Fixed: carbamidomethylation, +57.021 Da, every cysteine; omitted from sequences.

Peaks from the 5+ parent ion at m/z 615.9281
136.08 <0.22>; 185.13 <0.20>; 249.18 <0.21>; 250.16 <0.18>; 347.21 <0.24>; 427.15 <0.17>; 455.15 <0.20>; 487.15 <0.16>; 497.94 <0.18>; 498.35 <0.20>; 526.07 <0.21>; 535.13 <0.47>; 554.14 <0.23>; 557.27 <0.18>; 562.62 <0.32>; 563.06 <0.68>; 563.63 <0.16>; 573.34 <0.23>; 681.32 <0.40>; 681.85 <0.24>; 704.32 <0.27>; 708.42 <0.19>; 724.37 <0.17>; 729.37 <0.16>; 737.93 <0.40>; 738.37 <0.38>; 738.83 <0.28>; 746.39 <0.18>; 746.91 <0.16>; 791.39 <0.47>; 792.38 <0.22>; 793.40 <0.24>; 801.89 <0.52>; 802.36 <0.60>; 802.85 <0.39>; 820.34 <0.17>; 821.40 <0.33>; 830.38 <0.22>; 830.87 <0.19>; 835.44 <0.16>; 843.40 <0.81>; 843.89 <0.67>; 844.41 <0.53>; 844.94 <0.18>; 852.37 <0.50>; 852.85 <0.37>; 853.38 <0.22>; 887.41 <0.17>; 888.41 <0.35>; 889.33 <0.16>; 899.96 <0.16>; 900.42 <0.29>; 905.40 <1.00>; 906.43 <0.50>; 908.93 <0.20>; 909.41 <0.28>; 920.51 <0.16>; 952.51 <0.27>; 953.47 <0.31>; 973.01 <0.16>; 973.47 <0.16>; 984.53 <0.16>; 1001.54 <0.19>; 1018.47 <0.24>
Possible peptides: {"KIEISSHNVHTDLQTLQLINSNQDSLK": "almost certain, 99%"}
Modified residues: none
Mass error: +1.5 ppm
Cleavages seen: 12 of 26
Species: Trichodesmium erythraeum
Observed mass: 3074.604 Da
Order not shown by the fragments: K1-N8, V9-D12, N22-D24, S25-K27
Matched peaks:
mz,ion
347.21,y3
455.15,b8++
535.13,b14+++
573.34,b10++ or y5-NH3
681.32,b12++
704.32,y6
738.37,b13++
791.39,y7
792.38,y7 iso1
802.36,b14++
852.37,b15++
887.41,y8-H2O
899.96,b16-H2O++
905.40,y8
906.43,y8 iso1
908.93,b16++
909.41,b8
973.47,b17++
1001.54,y9-NH3
1018.47,y9

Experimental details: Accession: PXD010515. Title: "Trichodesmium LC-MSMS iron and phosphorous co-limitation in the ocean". Taxonomy: Trichodesmium erythraeum IMS101. Recorded for this sample: strain: IMS101. Cleavage enzyme: trypsin. The experiment used Orbitrap Fusion as its mass spectrometer. The fragment scans are low resolution (about ±0.5 m/z).